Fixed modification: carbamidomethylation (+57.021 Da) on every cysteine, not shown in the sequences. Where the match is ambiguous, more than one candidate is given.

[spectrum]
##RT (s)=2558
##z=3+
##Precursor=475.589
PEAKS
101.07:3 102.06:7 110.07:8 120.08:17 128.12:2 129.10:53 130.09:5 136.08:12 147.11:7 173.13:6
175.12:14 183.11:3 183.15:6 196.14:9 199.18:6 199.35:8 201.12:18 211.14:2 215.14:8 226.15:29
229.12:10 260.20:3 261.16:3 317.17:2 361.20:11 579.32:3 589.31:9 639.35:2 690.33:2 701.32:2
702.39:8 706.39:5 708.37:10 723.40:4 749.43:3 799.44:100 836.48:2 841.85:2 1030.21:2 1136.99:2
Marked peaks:
| m/z | ion |
|---|---|
| 175.12 | y(1)+ |
| 361.20 | y(2)+ |
| 589.31 | y(4)+ |
| 702.39 | y(5)+ |
| 799.44 | y(6)+ |
| 229.12 | b(2)+ |
| 201.12 | a(2)+ |
| 183.15 | PI-CO internal |
| 211.14 | PI internal |
| 226.15 | PK internal |
| 102.06 | immonium E |
Best match: VEGDPKPIVEWR, probability 99%
Modifications: none; Chemical formula: C65H101N17O19; Monoisotopic mass: 1423.7460 Da; Explained intensity: 52%; Bonds covered: 6 of 11; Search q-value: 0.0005; Protein's organism: Schistosoma mansoni; Precursor neutral mass: 1423.745 Da; Order not fixed by the main ion series: V1-E2, G3-K6, V9-E10

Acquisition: Derived from Schistosoma mansoni. Sample conditions: material: esophageal fragment of adult worm; time: adult, 45 days after mouse infection. The protease here was trypsin. The experiment used Q Exactive HF as its mass spectrometer.